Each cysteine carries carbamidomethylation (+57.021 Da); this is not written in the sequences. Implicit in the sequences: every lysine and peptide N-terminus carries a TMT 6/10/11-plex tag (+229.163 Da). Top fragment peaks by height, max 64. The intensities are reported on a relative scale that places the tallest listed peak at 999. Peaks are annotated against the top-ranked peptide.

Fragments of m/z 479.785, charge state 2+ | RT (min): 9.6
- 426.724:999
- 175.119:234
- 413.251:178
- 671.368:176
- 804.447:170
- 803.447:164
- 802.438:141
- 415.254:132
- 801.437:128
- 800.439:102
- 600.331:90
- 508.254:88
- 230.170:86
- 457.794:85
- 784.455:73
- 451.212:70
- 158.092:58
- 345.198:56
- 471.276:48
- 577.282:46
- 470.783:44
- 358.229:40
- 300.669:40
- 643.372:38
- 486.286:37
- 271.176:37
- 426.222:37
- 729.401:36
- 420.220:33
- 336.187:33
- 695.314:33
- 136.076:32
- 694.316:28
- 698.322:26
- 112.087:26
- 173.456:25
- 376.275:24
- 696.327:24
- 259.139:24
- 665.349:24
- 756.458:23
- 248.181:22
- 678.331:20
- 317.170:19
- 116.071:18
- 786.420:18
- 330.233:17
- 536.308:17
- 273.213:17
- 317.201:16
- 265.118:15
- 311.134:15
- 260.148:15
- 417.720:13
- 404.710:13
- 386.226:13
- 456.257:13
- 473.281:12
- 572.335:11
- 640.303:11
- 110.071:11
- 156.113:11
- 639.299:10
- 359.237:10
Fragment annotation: y1 +R at 175.12, y3 +AL at 359.24, y5 +GG at 473.28, b3 +AQG at 486.29, b5 +GG at 600.33, b6 +A at 671.37, b7 +L at 784.46, y1-NH3 at 158.09, y2-NH3 at 271.18, y5-NH3 at 456.26, a1 at 273.21, a5 at 572.34, a6 at 643.37, a7 at 756.46, p-H2O++ at 470.78, p-NH3++ at 471.28, immonium R-NH3 at 112.09, whole tag at 230.17
Sequences that fit: {"AQGGGALR": "85%"}
Chemical formula: C37[13C]4H72N13[15N]O12 | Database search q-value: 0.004 | Protein: Brain-specific serine protease 4 (PRSS22, Q9GZN4) | Residues: 298-305 | Species: Homo sapiens | Precursor neutral mass: 957.555 Da

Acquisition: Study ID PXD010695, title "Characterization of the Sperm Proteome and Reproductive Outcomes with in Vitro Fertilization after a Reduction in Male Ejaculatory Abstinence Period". The material is from Homo sapiens. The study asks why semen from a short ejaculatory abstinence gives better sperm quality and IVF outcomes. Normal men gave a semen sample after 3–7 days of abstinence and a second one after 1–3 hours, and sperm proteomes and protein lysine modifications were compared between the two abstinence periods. Sample details: material: sperm from semen; clinical group: normal. The digestion used trypsin. Instrument: Orbitrap Fusion; fragmentation: HCD.